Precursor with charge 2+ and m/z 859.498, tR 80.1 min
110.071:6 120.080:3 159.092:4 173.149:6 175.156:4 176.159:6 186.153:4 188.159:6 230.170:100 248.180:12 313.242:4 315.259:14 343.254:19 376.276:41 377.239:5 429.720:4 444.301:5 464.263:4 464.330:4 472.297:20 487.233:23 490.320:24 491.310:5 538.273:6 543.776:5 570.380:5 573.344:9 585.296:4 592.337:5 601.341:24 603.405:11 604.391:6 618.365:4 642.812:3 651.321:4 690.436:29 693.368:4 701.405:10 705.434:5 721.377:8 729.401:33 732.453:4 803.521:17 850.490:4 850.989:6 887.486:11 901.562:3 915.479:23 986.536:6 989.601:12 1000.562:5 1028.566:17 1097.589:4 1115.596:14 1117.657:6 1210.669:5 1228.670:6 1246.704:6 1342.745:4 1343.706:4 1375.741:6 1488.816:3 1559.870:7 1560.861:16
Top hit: [TMT6plex]-LEEQWLSLNK[TMT6plex]
Certainty: 99%
Calculated monoisotopic mass: 1716.9816 Da; Explained intensity: 71%; Bonds covered: 9 of 9; Neutral mass: 1716.981 Da; Residues the ladder does not order: none
Assignments:
376.28 → y1
490.32 → y2
603.41 → y3
690.44 → y4
803.52 → y5
989.60 → y6
1117.66 → y7
1246.70 → y8
1375.74 → y9
343.25 → b1
472.30 → b2
601.34 → b3
729.40 → b4
915.48 → b5
1028.57 → b6
1115.60 → b7
1228.67 → b8
1097.59 → b7-H2O
1210.67 → b8-H2O
315.26 → a1
444.30 → a2
573.34 → a3
701.41 → a4
887.49 → a5
1000.56 → a6
850.49 → parent-H2O++
850.99 → parent-NH3++
159.09 → immonium W
230.17 → tag ion

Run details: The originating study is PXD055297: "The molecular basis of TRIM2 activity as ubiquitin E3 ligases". The study covers Homo sapiens and Mus musculus. The study identifies ubiquitination substrates of the E3 ligase TRIM2 with ubiquitin-specific proximity labelling and TMT proteomics in transfected HEK293-T cells, maps TMEM106B ubiquitination sites and interactors, and profiles the full proteome of wild type versus TRIM2/TRIM3 double knockout mouse stem cell-derived neurons. Experimental condition: method: TMT isobaric labelling, high pH reversed-phase fractionation, nanoLC-MS/MS DDA; fraction: fraction 3. The peptides come from proteins digested with trypsin. Fragmentation: HCD.